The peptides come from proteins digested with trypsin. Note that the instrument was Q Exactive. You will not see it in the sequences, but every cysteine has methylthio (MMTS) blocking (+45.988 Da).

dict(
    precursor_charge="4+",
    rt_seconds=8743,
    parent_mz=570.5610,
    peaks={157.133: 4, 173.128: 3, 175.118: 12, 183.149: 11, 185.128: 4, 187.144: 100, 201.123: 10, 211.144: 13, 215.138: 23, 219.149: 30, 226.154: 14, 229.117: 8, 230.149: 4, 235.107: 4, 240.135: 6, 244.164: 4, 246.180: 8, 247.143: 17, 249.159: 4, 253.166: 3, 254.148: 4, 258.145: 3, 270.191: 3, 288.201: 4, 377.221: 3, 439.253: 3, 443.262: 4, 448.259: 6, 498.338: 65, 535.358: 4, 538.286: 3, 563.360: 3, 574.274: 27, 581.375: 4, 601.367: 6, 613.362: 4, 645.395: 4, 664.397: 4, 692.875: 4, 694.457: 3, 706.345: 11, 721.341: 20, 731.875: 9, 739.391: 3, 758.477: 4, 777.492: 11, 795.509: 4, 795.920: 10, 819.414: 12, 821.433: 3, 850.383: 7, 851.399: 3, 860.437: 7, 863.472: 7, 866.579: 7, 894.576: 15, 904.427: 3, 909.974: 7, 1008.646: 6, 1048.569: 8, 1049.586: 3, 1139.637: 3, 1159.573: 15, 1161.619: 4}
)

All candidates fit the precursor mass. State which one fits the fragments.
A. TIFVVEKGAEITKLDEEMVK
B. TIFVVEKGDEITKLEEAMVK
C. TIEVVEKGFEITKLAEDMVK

B

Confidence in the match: firm, 99%
Peak identities: 187.144: a2, 215.138: b2, 246.180: y2, 377.221: y3, 443.262: b4-H2O, 448.259: y4, 706.345: y6, 731.875: y13 2+, 795.920: y14 2+, 819.414: y7, 860.437: y15 2+, 909.974: y16 2+, 1048.569: y9